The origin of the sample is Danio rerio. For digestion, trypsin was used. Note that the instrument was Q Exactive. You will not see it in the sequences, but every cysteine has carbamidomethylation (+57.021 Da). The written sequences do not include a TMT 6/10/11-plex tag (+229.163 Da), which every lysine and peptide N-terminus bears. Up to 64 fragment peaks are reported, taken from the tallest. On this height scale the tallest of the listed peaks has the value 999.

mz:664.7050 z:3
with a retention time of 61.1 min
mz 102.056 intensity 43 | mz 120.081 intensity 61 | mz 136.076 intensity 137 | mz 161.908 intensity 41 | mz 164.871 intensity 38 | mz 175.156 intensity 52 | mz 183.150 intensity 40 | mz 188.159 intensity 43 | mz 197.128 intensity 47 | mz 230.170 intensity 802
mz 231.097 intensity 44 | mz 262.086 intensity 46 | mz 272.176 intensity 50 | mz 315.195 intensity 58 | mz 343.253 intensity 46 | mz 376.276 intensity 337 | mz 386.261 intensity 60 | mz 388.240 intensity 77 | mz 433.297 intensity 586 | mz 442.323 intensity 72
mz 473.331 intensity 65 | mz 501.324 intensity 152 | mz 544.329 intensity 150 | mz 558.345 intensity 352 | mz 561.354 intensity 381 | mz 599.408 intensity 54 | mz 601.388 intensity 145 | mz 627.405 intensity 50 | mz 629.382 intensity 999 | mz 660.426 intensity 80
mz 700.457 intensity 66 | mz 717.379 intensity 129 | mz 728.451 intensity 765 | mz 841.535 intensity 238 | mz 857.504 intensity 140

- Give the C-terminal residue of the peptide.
  K, that is, lysine.

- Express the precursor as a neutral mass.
  1991.093 Da = 3 × (m/z − 1.00728).

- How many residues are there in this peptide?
  Residues: 16.

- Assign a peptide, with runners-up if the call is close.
  ASLGAVLTEGGM(ox)VQGK, probability 99%

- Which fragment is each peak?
  b5	629.38
cleaved tag	230.17
b6	728.45
y2	433.30
y3	561.35
b4	558.35
y1	376.28
b7	841.54
b3	501.32
y3-NH3	544.33
a5	601.39
y7-CH4SO	857.50
y4	660.43
b2	388.24
a6	700.46
a3	473.33
internal-GGM(ox)	262.09
internal-TE	231.10
imm(E)	102.06

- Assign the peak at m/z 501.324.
  The signal at m/z 501.324 is annotated b3: the first 3 residues (ASL), charge 1+.

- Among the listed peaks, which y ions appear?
  y1, y2, y3 and y4.

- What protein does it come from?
  Carboxylic ester hydrolase (cel.2, A0AB12XWH9), residues 21 to 36 (other genes whose proteins hold it: 1).